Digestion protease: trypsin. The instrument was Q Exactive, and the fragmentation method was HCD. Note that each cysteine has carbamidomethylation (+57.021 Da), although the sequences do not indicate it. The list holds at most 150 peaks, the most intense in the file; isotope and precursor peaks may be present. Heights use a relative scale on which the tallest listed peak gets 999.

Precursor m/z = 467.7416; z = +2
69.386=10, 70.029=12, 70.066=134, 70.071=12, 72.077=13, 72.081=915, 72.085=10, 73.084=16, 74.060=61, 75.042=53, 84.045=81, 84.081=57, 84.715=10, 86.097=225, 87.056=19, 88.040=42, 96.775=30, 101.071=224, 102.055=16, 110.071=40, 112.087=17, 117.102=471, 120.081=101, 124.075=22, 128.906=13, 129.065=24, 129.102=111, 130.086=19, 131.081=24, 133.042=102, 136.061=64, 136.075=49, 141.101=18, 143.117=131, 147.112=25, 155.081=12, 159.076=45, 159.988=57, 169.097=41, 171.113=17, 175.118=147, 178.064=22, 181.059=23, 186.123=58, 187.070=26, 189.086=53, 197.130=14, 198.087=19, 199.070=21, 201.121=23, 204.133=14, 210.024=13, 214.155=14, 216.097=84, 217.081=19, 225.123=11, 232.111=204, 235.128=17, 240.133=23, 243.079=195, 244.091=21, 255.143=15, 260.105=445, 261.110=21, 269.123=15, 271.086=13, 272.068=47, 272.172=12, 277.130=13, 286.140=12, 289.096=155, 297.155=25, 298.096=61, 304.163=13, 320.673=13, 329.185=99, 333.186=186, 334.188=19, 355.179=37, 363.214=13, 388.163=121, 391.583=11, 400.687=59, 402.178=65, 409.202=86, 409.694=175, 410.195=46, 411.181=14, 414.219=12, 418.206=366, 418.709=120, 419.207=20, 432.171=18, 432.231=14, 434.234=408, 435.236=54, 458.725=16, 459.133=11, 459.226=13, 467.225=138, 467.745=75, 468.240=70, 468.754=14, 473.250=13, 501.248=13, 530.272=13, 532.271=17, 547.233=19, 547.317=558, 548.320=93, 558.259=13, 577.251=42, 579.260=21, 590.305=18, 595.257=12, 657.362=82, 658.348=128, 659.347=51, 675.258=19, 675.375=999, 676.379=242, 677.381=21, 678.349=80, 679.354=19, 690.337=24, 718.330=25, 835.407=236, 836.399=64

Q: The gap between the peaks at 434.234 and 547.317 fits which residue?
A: Peak-to-peak difference 113.083; matches leucine or isoleucine (L/I), residue mass 113.084.

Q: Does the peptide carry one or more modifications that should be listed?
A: Modifications to report: none.

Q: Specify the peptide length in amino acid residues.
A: A total of 8 residues.

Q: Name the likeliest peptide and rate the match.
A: VCQLTGTR (99%)

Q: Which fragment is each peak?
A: [(675.375, "y6"), (72.081, "imm(V)"), (547.317, "y5"), (260.105, "b2"), (434.234, "y4"), (418.206, "y7(2+)"), (676.379, "y6+i"), (835.407, "y7"), (86.097, "imm(L/I)"), (101.071, "imm(Q)"), (232.111, "a2"), (333.186, "y3"), (409.694, "y7-17(2+)"), (289.096, "internal-CQ"), (175.118, "y1"), (658.348, "y6-17"), (388.163, "b3"), (418.709, "y7(2+)+i"), (133.042, "imm(C(cam))"), (329.185, "y6-18(2+)"), (548.320, "y5+i"), (409.202, "y7-18(2+)"), (657.362, "y6-18"), (84.045, "imm(Q-17)"), (402.178, "internal-CQL"), (74.060, "imm(T)"), (435.236, "y4+i"), (659.347, "y6-17+i"), (410.195, "y7-17(2+)+i"), (159.076, "internal-TG"), (131.081, "internal-TG-28"), (677.381, "y6+2i"), (261.110, "b2+i"), (419.207, "y7(2+)+2i"), (334.188, "y3+i"), (112.087, "imm(R-17)"), (73.084, "imm(V)+i"), (473.250, "a4"), (501.248, "b4")]

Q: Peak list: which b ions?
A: b2, b3 and b4.